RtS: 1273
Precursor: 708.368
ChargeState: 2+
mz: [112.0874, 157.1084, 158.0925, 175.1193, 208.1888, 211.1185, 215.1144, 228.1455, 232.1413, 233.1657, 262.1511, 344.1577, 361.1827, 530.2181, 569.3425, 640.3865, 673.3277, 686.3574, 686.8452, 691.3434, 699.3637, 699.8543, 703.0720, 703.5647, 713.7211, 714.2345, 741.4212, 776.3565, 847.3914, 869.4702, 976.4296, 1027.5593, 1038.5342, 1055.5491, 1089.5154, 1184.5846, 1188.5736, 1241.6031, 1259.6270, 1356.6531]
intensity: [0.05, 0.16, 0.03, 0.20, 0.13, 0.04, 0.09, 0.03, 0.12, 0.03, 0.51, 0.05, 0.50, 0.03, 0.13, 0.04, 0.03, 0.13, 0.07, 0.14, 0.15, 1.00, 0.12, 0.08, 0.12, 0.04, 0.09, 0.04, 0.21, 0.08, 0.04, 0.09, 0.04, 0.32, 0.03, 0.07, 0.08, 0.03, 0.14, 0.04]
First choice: RAVIEATQGEE[Carbamidomethyl]R
Probability: 0.70
Alternatives: something unlisted, probability 0.30
Neutral mass: 1414.721 Da
Interpreted peaks: 112.0874 = R-NH3 immonium, 157.1084 = y1-H2O, 158.0925 = y1-NH3, 175.1193 = y1, 211.1185 = b2-NH3, 228.1455 = b2, 344.1577 = y2-NH3, 361.1827 = y2, 530.2181 = y4-NH3, 569.3425 = b5, 640.3865 = b6, 699.3637 = parent-H2O++, 699.8543 = parent-NH3++, 741.4212 = b7, 776.3565 = y6, 847.3914 = y7, 869.4702 = b8, 976.4296 = y8, 1027.5593 = a10, 1038.5342 = b10-NH3, 1055.5491 = b10, 1089.5154 = y9, 1188.5736 = y10, 1241.6031 = b11, 1259.6270 = y11

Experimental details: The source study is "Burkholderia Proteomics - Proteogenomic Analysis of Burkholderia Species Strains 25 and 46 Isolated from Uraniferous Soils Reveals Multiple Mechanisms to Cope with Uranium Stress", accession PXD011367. Sample source (organism): Burkholderia sp. H5.7(2011). Cell pellets lysed in SDS buffer with freeze-thaw and bead beating; SDS-PAGE lanes cut into four sections, in-gel trypsin digestion; nanoLC C18 60 min gradient, Q Exactive HF data-dependent MS/MS; three technical replicates. Recorded for this sample: strain: SRS-46; genome: SAMN08567954; material: cells; treatment: untreated (no uranium); dose: 0 µM uranium; time: 1 day; medium: 4 M medium with 0.04% yeast extract. Digestion of the proteins employed trypsin.